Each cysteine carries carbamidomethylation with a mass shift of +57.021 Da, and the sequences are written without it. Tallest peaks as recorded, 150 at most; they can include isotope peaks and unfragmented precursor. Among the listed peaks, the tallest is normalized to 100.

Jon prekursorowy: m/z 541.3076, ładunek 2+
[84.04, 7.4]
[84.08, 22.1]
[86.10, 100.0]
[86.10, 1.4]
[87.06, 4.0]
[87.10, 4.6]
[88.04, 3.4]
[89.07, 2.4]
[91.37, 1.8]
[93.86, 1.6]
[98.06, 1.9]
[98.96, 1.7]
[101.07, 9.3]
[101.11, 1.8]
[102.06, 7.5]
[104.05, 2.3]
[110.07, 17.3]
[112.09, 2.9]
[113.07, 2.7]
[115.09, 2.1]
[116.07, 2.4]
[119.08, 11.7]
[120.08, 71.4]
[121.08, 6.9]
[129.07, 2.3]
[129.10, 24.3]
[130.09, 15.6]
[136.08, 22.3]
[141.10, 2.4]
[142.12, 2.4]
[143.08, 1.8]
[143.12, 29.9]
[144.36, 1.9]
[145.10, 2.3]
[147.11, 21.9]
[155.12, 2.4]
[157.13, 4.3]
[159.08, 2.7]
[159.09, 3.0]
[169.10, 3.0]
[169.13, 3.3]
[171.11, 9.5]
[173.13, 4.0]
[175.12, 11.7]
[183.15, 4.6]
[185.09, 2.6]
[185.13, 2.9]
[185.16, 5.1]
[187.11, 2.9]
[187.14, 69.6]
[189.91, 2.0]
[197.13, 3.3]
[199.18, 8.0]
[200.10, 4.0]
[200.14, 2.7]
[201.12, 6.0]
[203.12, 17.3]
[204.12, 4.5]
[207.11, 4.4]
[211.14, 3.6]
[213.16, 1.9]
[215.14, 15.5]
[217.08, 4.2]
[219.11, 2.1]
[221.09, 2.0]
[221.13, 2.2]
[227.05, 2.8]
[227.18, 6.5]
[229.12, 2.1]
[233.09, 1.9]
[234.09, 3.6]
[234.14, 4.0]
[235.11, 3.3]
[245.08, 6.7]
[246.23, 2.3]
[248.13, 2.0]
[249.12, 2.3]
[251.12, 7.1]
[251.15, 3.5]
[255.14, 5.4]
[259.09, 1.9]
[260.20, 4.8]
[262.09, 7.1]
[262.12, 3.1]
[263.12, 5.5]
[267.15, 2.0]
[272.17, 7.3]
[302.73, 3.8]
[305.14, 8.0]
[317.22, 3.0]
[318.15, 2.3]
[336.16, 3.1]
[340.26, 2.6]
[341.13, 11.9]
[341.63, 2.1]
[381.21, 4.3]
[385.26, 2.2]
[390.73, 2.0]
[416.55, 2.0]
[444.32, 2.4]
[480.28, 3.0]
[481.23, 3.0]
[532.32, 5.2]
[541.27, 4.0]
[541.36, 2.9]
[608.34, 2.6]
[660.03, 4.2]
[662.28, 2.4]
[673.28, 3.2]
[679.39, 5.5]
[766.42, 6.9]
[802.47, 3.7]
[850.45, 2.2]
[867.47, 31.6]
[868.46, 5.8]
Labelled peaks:
86.10	imm(L/I)
87.10	imm(L/I) iso1
112.09	imm(R-NH3)
120.08	imm(F)
121.08	imm(F) iso1
175.12	y1
183.15	internal-LP-CO
187.14	a2
197.13	b2-H2O
207.11	internal-SF-CO
211.14	internal-LP
215.14	b2
235.11	internal-SF
255.14	y2-NH3
272.17	y2
318.15	internal-TSF-H2O
336.16	internal-TSF
385.26	y3
532.32	y4
679.39	y5
766.42	y6
850.45	y7-NH3
867.47	y7
Call: TITSFFLPR
Estimated confidence: 0.99
Close rivals: none found
Chemical formula: C52H80N12O13; Theoretical neutral mass: 1080.5968 Da; Precursor error: +3.6 ppm; Protein match: Ras association domain-containing protein 1 homolog (rsf-1, Q22744); Taxon: Caenorhabditis elegans; Observed mass: 1080.601 Da; Order not shown by the fragments: T1-I2

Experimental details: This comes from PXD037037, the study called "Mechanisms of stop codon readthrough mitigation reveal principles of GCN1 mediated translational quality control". Species listed for the study: Caenorhabditis elegans and Homo sapiens. Digestion of the proteins employed trypsin. Tandem mass spectra were obtained on Q Exactive HF by means of HCD fragmentation.